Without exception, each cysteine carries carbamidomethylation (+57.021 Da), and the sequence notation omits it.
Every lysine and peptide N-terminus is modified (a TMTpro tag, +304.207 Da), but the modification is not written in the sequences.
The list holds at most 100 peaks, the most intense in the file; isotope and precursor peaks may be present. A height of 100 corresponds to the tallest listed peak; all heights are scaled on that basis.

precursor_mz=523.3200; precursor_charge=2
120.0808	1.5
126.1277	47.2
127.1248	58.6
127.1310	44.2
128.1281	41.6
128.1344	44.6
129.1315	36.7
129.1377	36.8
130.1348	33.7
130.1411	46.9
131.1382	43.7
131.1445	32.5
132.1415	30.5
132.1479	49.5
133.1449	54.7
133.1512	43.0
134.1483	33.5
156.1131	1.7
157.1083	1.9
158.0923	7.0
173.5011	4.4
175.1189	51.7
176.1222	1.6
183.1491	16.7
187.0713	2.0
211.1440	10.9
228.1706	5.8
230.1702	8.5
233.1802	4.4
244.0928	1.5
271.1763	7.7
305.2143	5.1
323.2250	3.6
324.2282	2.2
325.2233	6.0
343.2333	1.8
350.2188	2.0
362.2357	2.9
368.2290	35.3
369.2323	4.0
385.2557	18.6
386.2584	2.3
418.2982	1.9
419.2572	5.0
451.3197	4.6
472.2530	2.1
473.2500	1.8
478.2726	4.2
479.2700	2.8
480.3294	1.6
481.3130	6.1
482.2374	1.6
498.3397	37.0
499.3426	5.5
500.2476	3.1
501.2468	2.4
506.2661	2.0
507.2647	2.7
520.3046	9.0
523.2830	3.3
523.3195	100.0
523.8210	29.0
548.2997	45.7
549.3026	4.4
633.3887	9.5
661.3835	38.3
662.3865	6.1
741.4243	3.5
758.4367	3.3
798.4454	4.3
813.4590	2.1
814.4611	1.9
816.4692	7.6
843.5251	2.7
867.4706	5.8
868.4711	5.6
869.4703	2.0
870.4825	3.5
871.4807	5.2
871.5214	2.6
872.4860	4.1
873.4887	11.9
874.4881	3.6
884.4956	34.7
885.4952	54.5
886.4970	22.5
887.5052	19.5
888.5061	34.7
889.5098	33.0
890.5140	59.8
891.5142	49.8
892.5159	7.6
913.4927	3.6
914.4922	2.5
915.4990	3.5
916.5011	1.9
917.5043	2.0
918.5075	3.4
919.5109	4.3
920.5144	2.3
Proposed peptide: GGELPLR, 99%
Modifications: only the fixed ones
Elemental formula: C40[13C]7H81N11[15N]2O13
Monoisotopic mass: 1044.6252 Da
Matched intensity: 71%
Cleavages seen: 6 of 6
From protein: Type-1 angiotensin II receptor-associated protein (Agtrap, Q642A2)
Organism: Rattus norvegicus
Neutral mass: 1044.625 Da
Annotation: 126.1277 = reporter, 127.1248 = reporter, 127.1310 = reporter, 128.1281 = reporter, 128.1344 = reporter, 129.1315 = reporter, 129.1377 = reporter, 130.1348 = reporter, 130.1411 = reporter, 131.1382 = reporter, 131.1445 = reporter, 132.1415 = reporter, 132.1479 = reporter, 133.1449 = reporter, 133.1512 = reporter, 134.1483 = reporter, 157.1083 = y1-H2O, 158.0923 = y1-NH3, 175.1189 = y1, 176.1222 = y1 iso1, 183.1491 = int LP-CO, 187.0713 = int GE, 211.1440 = int LP, 271.1763 = y2-NH3, 305.2143 = intact tag, 324.2282 = int LPL, 362.2357 = b1, 368.2290 = y3-NH3, 369.2323 = y3-NH3 iso1, 385.2557 = y3, 386.2584 = y3 iso1, 419.2572 = b2, 480.3294 = y4-H2O, 481.3130 = y4-NH3, 498.3397 = y4, 499.3426 = y4 iso1, 520.3046 = a3, 523.3195 = p++, 523.8210 = p++ iso1, 548.2997 = b3, 549.3026 = b3 iso1, 633.3887 = a4, 661.3835 = b4, 662.3865 = b4 iso1, 758.4367 = b5, 843.5251 = a6, 871.5214 = b6

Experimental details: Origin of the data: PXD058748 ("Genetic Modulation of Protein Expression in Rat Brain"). organism=Rattus norvegicus. Conditions of this sample: material: whole brain. Proteins were digested with trypsin. The measurements used Orbitrap Fusion as the mass spectrometer and HCD for fragmentation.